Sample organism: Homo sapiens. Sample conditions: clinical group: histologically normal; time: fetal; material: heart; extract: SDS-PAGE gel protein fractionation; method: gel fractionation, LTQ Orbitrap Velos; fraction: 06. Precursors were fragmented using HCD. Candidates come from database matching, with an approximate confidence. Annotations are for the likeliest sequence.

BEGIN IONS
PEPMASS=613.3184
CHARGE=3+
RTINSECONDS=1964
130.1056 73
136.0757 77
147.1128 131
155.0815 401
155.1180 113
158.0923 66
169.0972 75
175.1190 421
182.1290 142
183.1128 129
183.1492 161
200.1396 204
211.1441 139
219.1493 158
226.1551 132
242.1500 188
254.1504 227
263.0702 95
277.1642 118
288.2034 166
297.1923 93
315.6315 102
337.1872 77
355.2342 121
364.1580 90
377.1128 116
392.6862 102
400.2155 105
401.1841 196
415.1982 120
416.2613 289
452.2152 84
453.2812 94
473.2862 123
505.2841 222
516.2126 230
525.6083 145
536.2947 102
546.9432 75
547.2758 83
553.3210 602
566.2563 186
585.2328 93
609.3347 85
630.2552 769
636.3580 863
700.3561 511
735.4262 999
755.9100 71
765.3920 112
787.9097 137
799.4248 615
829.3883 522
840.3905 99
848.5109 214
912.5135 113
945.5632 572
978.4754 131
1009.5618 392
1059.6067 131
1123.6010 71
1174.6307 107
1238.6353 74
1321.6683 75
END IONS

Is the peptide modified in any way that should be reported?
Yes, this peptide has oxidation on M12.

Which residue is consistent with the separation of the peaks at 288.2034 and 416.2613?
Spacing 128.0579 -> glutamine (Q), residue mass 128.0586.

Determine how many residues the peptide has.
16 residues long.

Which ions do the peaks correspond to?
175.1190 y(1)+ +R | 288.2034 y(2)+ +L | 416.2613 y(3)+ +Q | 553.3210 y(4)+ +H | 277.1642 y(4)++ | 700.3561 y(5)+ +M[Oxidation] | 799.4248 y(6)+ +V | 400.2155 y(6)++ | 912.5135 y(7)+ +L | 1009.5618 y(8)+ +P | 505.2841 y(8)++ | 1123.6010 y(9)+ +N | 1238.6353 y(10)+ +D | 829.3883 b(8)+ | 415.1982 b(8)++ | 158.0923 y(1)-NH3+ | 536.2947 y(4)-NH3+ | 636.3580 y(5)-CH4SO+ | 735.4262 y(6)-CH4SO+ | 848.5109 y(7)-CH4SO+ | 945.5632 y(8)-CH4SO+ | 473.2862 y(8)-CH4SO++ | 1059.6067 y(9)-CH4SO+ | 1174.6307 y(10)-CH4SO+ | 254.1504 int(PGV)

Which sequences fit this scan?
* KSPGVMDNPLVM[Oxidation]HQLR	almost certain, 99%

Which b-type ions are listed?
b8.

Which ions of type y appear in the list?
y1, y2, y3, y4, y5, y6, y7, y8, y9 and y10.